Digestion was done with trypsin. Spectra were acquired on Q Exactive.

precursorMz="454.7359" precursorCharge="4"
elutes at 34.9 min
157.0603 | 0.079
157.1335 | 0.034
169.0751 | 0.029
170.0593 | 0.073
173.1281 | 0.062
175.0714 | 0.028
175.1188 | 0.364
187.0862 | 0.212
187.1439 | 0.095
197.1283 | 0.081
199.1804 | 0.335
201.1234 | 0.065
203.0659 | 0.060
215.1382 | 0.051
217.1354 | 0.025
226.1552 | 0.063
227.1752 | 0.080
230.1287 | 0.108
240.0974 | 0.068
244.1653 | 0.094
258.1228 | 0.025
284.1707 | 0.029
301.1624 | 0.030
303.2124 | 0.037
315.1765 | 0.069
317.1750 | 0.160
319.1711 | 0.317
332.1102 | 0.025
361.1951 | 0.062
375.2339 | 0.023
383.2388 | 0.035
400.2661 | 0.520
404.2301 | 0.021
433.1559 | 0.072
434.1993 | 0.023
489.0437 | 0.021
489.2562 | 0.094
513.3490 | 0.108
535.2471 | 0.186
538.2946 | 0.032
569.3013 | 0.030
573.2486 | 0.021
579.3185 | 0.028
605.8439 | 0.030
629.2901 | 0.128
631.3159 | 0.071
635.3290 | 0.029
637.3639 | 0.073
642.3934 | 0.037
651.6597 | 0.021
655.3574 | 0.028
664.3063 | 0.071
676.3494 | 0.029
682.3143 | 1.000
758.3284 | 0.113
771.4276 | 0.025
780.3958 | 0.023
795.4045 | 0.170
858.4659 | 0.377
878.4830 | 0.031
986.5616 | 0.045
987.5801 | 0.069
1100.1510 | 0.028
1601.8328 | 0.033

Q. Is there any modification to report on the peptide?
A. No reportable modification.

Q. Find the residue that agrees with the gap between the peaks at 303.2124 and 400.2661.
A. The gap is 97.0537, which matches proline (P), residue mass 97.0528.

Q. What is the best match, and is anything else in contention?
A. AWSDEQLKSEEIPKR (98%)

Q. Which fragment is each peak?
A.
* 175.1188 = y1
* 303.2124 = y2
* 400.2661 = y3
* 513.3490 = y4
* 642.3934 = y5
* 771.4276 = y6
* 858.4659 = y7
* 986.5616 = y8
* 258.1228 = b2
* 383.2388 = y3-NH3
* 605.8439 = y10-NH3^2
* 230.1287 = a2
* 332.1102 = int SDE

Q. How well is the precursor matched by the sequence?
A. Calc. m/z 454.7363, error -1.0 ppm.

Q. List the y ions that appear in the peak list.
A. y1, y2, y3, y4, y5, y6, y7 and y8.